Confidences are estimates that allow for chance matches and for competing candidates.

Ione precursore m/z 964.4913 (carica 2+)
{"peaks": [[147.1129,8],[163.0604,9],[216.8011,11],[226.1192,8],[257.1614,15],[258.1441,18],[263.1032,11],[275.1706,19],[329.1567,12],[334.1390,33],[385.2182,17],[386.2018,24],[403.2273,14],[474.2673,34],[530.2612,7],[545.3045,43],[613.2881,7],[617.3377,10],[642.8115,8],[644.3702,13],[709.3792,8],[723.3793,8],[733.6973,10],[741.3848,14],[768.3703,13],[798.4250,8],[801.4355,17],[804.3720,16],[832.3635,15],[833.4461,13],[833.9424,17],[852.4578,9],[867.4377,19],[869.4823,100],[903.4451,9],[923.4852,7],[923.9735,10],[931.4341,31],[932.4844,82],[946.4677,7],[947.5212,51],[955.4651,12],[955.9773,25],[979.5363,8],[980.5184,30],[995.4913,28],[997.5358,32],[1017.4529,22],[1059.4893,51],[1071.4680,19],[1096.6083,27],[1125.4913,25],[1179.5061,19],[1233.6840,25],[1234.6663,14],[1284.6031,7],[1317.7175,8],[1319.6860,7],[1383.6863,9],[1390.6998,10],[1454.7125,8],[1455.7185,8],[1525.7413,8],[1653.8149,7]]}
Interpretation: FDALTM(ox)HVQPQVAAQQK [0.99]
Molecular formula: C84H134N24O26S
Calculated mass: 1926.9622 Da
Matched intensity: 76%
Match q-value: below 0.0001
Organism: Mus musculus
Order not shown by the fragments: F1-D2, T5-M6, P10-Q11
Peaks accounted for: y(1) = 147.1129, y(2) = 275.1706, y(3) = 403.2273, y(4) = 474.2673, y(5) = 545.3045, y(6) = 644.3702, y(8) = 869.4823, y(9) = 997.5358, y(10) = 1096.6083, y(11) = 1233.6840, y(11)++ = 617.3377, y(13)++ = 741.3848, y(15)++ = 833.4461, b(2) = 263.1032, b(3) = 334.1390, b(7) = 832.3635, b(8) = 931.4341, b(9) = 1059.4893, b(11) = 1284.6031, b(11)++ = 642.8115, b(12) = 1383.6863, b(13) = 1454.7125, b(14) = 1525.7413, b(15) = 1653.8149, y(2)-H2O = 257.1614, y(2)-NH3 = 258.1441, y(3)-H2O = 385.2182, y(3)-NH3 = 386.2018, y(8)-NH3 = 852.4578, y(9)-NH3 = 980.5184, y(13)-CH4SO++ = 709.3792, y(15)-CH4SO++ = 801.4355, b(5)-H2O = 530.2612, b(7)-CH4SO = 768.3703, b(8)-CH4SO = 867.4377, b(9)-CH4SO = 995.4913, a(7) = 804.3720, a(8) = 903.4451, parent-CH4SO++ = 932.4844, parent-NH3++ = 955.9773, internal QP = 226.1192, y(15)++ iso1 = 833.9424, b(13) iso1 = 1455.7185

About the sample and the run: The sample under study is from Mus musculus. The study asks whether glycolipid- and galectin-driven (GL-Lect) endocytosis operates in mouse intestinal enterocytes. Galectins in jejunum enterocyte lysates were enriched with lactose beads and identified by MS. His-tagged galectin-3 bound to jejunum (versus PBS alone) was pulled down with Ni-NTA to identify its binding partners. Sample conditions: strain: C57BL/6; material: jejunum enterocytes. Digestion enzyme: trypsin. Fragment ions were generated by HCD.